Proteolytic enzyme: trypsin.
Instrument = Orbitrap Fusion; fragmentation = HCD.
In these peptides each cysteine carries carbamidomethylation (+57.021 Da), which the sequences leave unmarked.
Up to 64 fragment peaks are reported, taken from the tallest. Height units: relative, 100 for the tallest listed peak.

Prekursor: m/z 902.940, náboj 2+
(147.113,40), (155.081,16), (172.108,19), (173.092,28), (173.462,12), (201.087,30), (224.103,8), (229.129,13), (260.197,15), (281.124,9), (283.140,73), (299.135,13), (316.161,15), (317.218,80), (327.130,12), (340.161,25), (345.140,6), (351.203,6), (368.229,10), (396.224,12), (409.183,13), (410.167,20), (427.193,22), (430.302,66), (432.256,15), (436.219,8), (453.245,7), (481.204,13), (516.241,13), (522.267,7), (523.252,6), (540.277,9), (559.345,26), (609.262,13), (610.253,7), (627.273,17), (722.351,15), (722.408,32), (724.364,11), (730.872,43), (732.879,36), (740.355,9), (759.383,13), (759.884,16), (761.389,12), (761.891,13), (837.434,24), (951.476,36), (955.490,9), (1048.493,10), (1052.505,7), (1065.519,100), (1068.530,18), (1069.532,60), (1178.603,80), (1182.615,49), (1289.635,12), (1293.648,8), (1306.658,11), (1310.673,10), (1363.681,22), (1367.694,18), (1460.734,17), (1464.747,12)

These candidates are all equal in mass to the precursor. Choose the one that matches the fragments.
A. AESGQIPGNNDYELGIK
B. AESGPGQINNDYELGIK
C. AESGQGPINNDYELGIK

Answer: B
Totals of matched b and y ions: 15 for A, 19 for B and 17 for C.

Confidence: very high
Interpreted peaks:
- y1+, 147.113
- internal GP, 155.081
- a2+, 173.092
- b2+, 201.087
- y2+, 260.197
- internal PGQ, 283.140
- internal SGPG, 299.135
- y3+, 317.218
- b4-H2O+, 327.130
- internal GPGQ, 340.161
- b4+, 345.140
- internal PGQI, 396.224
- y4+, 430.302
- b6-H2O+, 481.204
- y5+, 559.345
- b7-H2O+, 609.262
- b7+, 627.273
- b8-H2O+, 722.351
- y6+, 722.408
- y13++, 730.872
- b8+, 740.355
- y14++, 759.383
- y14++ M+1, 759.884
- y7+, 837.434
- y8+, 951.476
- y9-NH3+, 1048.493
- y9+, 1065.519
- y10+, 1178.603
- y11-NH3+, 1289.635
- y11+, 1306.658
- y12+, 1363.681
- y13+, 1460.734